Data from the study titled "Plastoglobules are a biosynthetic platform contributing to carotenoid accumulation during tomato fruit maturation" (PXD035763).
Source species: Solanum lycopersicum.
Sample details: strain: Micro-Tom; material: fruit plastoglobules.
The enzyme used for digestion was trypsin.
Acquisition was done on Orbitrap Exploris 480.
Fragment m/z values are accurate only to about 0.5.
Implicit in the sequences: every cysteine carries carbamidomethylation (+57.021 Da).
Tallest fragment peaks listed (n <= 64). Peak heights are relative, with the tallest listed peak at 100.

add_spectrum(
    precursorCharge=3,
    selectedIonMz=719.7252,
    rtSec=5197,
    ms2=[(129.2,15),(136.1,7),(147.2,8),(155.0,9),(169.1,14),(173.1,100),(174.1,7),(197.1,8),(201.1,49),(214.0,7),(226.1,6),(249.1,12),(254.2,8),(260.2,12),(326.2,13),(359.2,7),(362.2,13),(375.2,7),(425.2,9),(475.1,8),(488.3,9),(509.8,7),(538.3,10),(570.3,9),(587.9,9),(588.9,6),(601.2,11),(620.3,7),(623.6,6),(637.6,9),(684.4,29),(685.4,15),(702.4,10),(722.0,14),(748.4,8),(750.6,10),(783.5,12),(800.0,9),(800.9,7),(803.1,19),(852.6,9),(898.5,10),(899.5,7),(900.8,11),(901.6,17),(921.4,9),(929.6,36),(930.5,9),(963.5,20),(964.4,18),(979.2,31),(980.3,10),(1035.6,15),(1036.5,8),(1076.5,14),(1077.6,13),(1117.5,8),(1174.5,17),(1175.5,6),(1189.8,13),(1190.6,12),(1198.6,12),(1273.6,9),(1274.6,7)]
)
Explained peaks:
129.2  y1-H2O
136.1  Imm-Y
147.2  y1
173.1  a2
201.1  b2
260.2  y2
359.2  y3
488.3  y4
570.3  y5-NH3
601.2  y15+++
620.3  y16+++
684.4  y6
685.4  y6 M+1
783.5  y7
803.1  y13++
852.6  y14++
898.5  y8
899.5  y8 M+1
929.6  y16++
979.2  y17++
1035.6  y9
1036.5  y9 M+1
1198.6  y10
Peptide matches:
1. TVVGPVYDKYHDVPVEVLK, 99%
Modifications: none
Calculated mass: 2156.1518 Da
Precursor error: +0.9 ppm
Intensity explained: 51%
Bonds covered: 14 of 18
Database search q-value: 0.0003
Order not fixed by the main ion series: T1-V2, Y7-K9, P14-V15